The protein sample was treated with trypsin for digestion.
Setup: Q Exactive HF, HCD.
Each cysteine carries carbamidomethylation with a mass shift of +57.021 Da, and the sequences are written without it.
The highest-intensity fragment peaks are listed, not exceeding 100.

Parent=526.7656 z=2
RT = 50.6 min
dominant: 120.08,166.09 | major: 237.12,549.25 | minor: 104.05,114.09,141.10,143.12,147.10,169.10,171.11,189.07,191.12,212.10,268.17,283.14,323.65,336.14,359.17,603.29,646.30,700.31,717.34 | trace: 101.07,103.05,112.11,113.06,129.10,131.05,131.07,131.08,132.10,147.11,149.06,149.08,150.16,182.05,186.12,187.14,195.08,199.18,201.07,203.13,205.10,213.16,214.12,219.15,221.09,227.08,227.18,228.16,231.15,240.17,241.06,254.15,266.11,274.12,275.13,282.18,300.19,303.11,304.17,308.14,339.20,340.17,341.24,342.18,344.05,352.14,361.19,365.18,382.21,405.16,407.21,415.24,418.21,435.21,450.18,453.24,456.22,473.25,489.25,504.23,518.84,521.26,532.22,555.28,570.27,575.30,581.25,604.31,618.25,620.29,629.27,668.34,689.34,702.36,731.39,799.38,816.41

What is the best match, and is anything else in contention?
{"MGFVNPAVAF": 0.99}

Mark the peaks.
- 166.09: y1
- 120.08: immonium F
- 237.12: y2
- 549.25: b5
- 169.10: int(PA)
- 268.17: int(PAV)
- 717.34: b7
- 336.14: b3
- 212.10: int(NP)
- 283.14: int(NPA)
- 171.11: int(AV)
- 700.31: b7-NH3
- 646.30: b6
- 189.07: b2
- 104.05: immonium M
- 143.12: int(AV-CO)
- 141.10: int(PA-CO)
- 532.22: b5-NH3
- 214.12: int(VN)
- 382.21: int(VNPA)
- 339.20: int(PAVA)
- 435.21: b4
- 304.17: int(GFV)
- 407.21: a4
- 816.41: b8
- 205.10: int(GF)
- 361.19: int(FVN)
- 521.26: a5
- 418.21: int(GFVN)
- 186.12: int(VN-CO)
- 629.27: b6-NH3
- 799.38: b8-NH3
- 308.14: a3

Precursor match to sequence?
With a calculated m/z of 526.7653, the error comes to +0.5 ppm.

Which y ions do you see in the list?
y1 and y2.

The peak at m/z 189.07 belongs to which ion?
m/z 189.07, ion b2, the first 2 residues (MG), charge 1+.